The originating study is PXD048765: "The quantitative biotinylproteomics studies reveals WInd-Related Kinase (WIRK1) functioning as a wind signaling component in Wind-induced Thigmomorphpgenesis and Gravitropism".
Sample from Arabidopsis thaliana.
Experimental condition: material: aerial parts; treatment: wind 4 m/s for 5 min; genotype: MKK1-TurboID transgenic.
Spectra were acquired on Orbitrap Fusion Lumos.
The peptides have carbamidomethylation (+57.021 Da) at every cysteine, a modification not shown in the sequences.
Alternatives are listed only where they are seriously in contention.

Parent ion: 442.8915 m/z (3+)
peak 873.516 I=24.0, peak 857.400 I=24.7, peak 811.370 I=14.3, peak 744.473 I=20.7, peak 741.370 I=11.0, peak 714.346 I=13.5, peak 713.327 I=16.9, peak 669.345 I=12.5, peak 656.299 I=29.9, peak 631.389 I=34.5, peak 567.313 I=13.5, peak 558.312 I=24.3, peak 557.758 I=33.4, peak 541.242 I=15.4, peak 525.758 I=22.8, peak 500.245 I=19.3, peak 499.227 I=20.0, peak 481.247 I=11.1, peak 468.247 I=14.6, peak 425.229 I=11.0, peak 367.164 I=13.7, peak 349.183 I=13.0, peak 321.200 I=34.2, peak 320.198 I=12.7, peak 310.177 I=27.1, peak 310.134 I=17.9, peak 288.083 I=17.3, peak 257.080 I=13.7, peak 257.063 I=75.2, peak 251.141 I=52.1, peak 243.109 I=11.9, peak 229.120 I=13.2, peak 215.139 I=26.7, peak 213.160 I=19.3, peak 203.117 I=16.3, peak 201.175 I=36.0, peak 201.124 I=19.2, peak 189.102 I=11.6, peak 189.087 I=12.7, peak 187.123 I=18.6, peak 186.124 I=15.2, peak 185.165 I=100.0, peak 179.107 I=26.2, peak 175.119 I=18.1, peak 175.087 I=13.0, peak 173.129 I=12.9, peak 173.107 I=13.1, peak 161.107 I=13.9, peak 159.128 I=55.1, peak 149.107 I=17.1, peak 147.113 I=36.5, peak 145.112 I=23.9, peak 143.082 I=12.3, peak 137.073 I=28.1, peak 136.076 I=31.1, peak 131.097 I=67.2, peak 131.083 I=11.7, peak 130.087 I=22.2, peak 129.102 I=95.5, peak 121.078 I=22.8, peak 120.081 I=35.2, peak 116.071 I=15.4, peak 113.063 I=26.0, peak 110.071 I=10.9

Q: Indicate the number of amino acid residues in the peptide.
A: Residues: 11.

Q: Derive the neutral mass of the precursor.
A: With 1.00728 as the proton mass, (m/z − 1.00728) × 3 = 1325.653 Da.

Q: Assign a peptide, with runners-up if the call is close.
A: VIDGDLM(+15.99)KEYK
Est. probability: 99%

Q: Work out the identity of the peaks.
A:
* 185.165 = a2+
* 129.102 = y1-H2O+
* 147.113 = y1+
* 557.758 = y9++
* 136.076 = Y immonium
* 310.177 = y2+
* 525.758 = y9-CH4SO++
* 130.087 = y1-NH3+
* 213.160 = b2+
* 288.083 = internal DGD
* 567.313 = y4+
* 714.346 = y5+

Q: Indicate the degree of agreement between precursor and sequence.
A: Expected m/z 442.8918; deviation -0.8 ppm.

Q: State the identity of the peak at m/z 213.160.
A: It is b2+ at m/z 213.160: the first 2 residues (VI), charge 1+.